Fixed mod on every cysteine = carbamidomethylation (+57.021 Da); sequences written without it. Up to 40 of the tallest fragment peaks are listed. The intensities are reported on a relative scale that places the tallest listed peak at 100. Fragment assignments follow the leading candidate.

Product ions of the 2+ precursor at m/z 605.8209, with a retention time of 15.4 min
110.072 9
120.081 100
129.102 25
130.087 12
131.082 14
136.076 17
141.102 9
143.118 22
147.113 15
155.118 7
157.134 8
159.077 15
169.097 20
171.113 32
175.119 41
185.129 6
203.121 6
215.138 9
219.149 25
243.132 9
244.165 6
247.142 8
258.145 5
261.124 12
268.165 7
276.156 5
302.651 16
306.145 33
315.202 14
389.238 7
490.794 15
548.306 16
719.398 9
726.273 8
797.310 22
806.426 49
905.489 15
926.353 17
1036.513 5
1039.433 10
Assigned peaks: {"120.081": "imm(F)", "129.102": "y1-18", "130.087": "y1-17", "131.082": "a2", "147.113": "y1", "157.134": "int AL-28", "159.077": "b2", "185.129": "int AL", "215.138": "int LE-28", "219.149": "int FV-28", "243.132": "int LE", "247.142": "int FV", "258.145": "y2-18", "276.156": "y2", "306.145": "b3", "389.238": "y3", "719.398": "y7", "806.426": "y8", "905.489": "y9"}
Suggested sequence: SAFVSSATALEK (0.99)
Elemental formula: C53H87N13O19; Monoisotopic mass: 1209.6241 Da; Error: +2.6 ppm; Explained intensity: 54%; Source protein: Maintenance of Photosystem II under High light 2 C-terminal domain-containing protein (LOC100825081, I1GWT8); Residues: 215-226; Precursor neutral mass: 1209.627 Da

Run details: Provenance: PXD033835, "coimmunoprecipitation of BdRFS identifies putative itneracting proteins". Origin (species): Brachypodium distachyon. The sample: material: leaf; health: healthy; extract: co-immunoprecipitation eluate, in-gel trypsin digest. The sample was digested using trypsin. The spectra come from Q Exactive HF, and fragmentation was by HCD.